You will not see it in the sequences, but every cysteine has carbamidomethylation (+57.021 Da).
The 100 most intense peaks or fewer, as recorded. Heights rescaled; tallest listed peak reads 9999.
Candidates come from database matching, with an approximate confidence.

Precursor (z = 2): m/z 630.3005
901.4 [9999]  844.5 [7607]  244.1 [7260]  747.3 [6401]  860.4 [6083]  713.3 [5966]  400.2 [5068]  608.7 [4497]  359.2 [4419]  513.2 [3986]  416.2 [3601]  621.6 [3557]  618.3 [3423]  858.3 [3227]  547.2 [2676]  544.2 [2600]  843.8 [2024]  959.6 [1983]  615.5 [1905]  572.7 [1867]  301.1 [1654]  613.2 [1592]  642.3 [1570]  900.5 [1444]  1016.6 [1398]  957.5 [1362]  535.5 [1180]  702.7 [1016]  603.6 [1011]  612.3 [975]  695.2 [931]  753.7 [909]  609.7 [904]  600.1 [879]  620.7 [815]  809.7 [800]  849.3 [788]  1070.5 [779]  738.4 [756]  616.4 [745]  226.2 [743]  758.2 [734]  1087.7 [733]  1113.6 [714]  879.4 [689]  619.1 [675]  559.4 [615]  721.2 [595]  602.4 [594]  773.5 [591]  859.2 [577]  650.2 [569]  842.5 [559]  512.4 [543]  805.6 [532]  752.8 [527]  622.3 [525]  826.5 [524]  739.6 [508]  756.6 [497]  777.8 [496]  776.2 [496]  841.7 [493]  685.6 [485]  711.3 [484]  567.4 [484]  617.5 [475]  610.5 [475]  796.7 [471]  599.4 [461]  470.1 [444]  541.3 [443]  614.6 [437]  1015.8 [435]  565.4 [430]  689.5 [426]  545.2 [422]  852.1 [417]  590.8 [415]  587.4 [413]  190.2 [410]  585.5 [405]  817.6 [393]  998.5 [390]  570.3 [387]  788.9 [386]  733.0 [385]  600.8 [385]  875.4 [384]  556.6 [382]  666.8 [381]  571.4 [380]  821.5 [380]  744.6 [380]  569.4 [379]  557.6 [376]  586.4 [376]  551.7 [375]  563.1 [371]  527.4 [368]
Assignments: 244.1 y2 +PK, 359.2 y3 +D, 416.2 y4 +G, 547.2 y5 +M, 618.3 y6 +A, 747.3 y7 +E, 860.4 y8 +I, 959.6 y9 +V, 544.2 y10²⁺ +Q, 301.1 b2 +(carb)-EQ, 400.2 b3 +V, 513.2 b4 +I, 642.3 b5 +E, 713.3 b6 +A, 844.5 b7 +M, 901.4 b8 +G, 1016.6 b9 +D, 1113.6 b10 +P, 226.2 y2-H2O, 1070.5 y10-NH3, 535.5 y10-H2O²⁺, 695.2 b6-H2O, 621.6 prec-H2O²⁺, 619.1 y6 isotope
First choice: (carb)-EQVIEAMGDPK (0.90)
Error: +0.1 ppm | Backbone bonds with an ion: 10 of 10 | Source protein: Probable 6-phospho-beta-glucosidase (licH, P46320) | Location: 218-228 | Taxon: Bacillus subtilis | Neutral mass: 1258.586 Da | Order not fixed by the main ion series: none

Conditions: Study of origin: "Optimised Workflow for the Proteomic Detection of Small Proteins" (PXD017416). The sample was taken from Bacillus subtilis subsp. subtilis str. 168. Recorded for this sample: strain: 168 trp+; material: cells; extract: Lys-C digest; method: LTQ Orbitrap Elite, CID. Peptide fragmentation: CID. Fragment masses are of low resolution, good to about 0.5 m/z.